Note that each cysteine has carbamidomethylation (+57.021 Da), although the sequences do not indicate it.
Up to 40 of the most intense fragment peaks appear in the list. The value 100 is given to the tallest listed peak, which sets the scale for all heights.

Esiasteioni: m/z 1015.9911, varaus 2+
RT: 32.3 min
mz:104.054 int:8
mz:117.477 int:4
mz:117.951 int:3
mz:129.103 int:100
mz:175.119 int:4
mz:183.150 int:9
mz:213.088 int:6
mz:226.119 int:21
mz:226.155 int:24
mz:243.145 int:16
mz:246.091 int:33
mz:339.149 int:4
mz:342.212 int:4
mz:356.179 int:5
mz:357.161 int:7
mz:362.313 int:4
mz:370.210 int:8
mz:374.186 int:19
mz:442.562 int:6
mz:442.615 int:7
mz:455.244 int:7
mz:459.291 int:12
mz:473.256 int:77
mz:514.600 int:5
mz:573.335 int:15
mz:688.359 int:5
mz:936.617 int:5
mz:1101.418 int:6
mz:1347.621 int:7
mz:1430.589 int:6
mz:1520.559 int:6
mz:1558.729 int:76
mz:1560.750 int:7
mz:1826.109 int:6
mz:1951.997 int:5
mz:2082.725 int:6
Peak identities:
104.05,immonium M
129.10,y1-H2O
213.09,int(PD)
226.16,int(PK)
243.15,int(NK)
246.09,b2
342.21,int(NKV)
356.18,b3-H2O
357.16,b3-NH3
374.19,b3
455.24,b4-H2O
459.29,y4
473.26,b4
573.34,y5
688.36,y6
1558.73,y14
Proposed sequence: MNKVPDLTDDDVDNPKSK, 90%
Intensity explained: 77%
Neutral mass: 2029.968 Da
Order not shown by the fragments: M1-N2, P5-V12, P15-K18

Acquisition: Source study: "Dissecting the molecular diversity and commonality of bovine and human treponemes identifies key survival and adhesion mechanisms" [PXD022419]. The sample: material: cell pellet. Proteolysis: trypsin. The mass spectrometer used for acquisition was Q Exactive.